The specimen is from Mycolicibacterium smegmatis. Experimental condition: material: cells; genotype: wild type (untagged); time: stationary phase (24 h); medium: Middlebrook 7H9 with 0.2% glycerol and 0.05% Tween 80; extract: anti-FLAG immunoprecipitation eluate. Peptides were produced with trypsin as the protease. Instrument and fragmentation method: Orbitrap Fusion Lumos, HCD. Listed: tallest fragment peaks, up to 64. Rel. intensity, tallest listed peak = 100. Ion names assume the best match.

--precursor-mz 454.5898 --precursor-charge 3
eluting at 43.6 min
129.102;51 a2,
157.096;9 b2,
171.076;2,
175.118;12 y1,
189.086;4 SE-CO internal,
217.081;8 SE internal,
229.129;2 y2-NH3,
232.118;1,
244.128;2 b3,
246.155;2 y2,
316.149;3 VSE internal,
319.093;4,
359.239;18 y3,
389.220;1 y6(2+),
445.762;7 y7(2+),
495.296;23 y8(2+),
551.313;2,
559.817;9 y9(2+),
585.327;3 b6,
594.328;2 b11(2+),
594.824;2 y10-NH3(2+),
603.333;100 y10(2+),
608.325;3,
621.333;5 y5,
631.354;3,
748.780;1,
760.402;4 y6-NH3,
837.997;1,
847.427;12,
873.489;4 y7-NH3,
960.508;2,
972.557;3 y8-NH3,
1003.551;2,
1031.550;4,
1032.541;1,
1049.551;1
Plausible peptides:
1. GVSEVLRFDLAR (prob. 99%)
Formula: C60H100N18O18
Theoretical neutral mass: 1360.7463 Da
Matched intensity: 88%
Bond coverage: 9 of 11
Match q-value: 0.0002
Measured neutral mass: 1360.748 Da